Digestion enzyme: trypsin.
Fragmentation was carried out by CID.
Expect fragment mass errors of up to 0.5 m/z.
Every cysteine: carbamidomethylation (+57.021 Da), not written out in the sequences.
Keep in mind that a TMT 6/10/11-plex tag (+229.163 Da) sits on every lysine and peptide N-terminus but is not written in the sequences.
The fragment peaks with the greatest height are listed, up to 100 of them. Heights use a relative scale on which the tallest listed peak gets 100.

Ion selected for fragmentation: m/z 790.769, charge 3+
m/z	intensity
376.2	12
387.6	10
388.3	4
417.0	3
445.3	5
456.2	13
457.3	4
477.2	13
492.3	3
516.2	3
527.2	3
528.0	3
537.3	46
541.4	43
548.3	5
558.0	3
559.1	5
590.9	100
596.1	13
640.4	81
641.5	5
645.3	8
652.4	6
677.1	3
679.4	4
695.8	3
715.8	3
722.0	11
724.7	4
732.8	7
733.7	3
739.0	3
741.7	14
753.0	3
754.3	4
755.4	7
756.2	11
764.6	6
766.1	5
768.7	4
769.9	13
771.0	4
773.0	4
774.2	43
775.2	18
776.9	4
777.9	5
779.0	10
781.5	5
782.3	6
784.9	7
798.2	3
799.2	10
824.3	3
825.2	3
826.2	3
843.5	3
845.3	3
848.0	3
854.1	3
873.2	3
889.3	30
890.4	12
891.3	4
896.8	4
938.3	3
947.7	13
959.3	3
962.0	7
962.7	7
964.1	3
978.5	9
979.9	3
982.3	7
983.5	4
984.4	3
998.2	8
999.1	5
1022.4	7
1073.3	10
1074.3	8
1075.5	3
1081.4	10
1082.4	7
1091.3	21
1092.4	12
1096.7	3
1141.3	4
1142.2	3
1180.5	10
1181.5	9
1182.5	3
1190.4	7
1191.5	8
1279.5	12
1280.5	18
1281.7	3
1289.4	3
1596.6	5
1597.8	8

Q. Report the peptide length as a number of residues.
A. It has 18 residues.

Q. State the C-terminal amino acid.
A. Residue: lysine (K).

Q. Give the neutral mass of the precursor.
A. Take the m/z, subtract 1.00728, multiply what remains by 3, and you get 2369.285 Da.

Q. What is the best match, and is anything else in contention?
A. IIPGADADVVVW(ox)DPEATK
Confidence: 90%

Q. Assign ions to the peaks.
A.
* 376.2 = y1
* 387.6 = y5^2+
* 456.2 = b2
* 457.3 = b2 isotope
* 477.2 = y2
* 541.4 = b9^2+
* 548.3 = y3
* 590.9 = b10^2+
* 640.4 = b11^2+
* 645.3 = y9^2+
* 677.1 = y4
* 741.7 = b12^2+
* 756.2 = y5-H2O
* 774.2 = y5
* 775.2 = y5 isotope
* 779.0 = y12-H2O^2+
* 799.2 = b13^2+
* 845.3 = y13^2+
* 889.3 = y6
* 890.4 = y6 isotope
* 947.7 = b16^2+
* 982.3 = b8
* 998.2 = b17^2+
* 1073.3 = y7-H2O
* 1074.3 = y7-H2O isotope
* 1081.4 = b9
* 1082.4 = b9 isotope
* 1091.3 = y7
* 1092.4 = y7 isotope
* 1180.5 = b10
* 1181.5 = b10 isotope
* 1190.4 = y8
* 1279.5 = b11
* 1289.4 = y9
* 1596.6 = b13